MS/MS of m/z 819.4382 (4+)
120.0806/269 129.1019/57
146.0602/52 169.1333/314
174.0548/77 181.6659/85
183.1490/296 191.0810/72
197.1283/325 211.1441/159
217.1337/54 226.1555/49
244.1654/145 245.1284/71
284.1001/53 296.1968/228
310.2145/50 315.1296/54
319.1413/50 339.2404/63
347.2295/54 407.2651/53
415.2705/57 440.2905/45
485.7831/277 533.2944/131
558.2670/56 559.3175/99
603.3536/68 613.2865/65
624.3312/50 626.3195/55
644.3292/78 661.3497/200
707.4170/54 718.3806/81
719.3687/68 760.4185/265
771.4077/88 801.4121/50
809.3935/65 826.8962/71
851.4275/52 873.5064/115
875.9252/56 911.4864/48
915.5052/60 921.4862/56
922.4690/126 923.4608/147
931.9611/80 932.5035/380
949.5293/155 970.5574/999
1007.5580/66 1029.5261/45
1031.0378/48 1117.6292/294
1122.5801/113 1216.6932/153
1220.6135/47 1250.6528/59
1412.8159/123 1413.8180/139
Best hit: KPITYDTLW[Trp->Kynurenin]QADTDPLPVVFPIVQGELSK (confidence 90%)
Mods: oxidation to kynurenine on W9 | Calculated monoisotopic mass: 3273.7173 Da | Intensity explained: 77% | Cleavages seen: 18 of 28 | Neutral mass: 3273.724 Da
Assigned peaks: 347.2295 y3 +LSK, 533.2944 y5 +GE, 661.3497 y6 +Q, 760.4185 y7 +V, 873.5064 y8 +I, 970.5574 y9 +P, 485.7831 y9(2+), 1117.6292 y10 +F, 559.3175 y10(2+), 1216.6932 y11 +V, 1412.8159 y13 +PV, 226.1555 b2 +KP, 339.2404 b3 +I, 440.2905 b4 +T, 603.3536 b5 +Y, 718.3806 b6 +D, 932.5035 b8 +TL, 1122.5801 b9 +W[Trp->Kynurenin], 1250.6528 b10 +Q, 826.8962 b14(2+), 931.9611 b16(2+) +PL, 129.1019 y1-H2O, 644.3292 y6-NH3, 801.4121 b7-H2O, 923.4608 b16-NH3(2+), 169.1333 internal PV-CO, 183.1490 internal PI-CO, 197.1283 internal PV, 211.1441 internal PI, 217.1337 internal FP-CO, 245.1284 internal FP, 296.1968 internal PVV, 310.2145 internal LPV, 315.1296 internal QAD, 319.1413 internal W[Trp->Kynurenin]Q, 407.2651 internal PLPV, 120.0806 imm(F), 1413.8180 y13+i

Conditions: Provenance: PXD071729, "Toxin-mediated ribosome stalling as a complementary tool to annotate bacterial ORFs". organism=Mycobacterium tuberculosis H37Rv. The protease used was trypsin. The instrument in this experiment was Orbitrap Eclipse.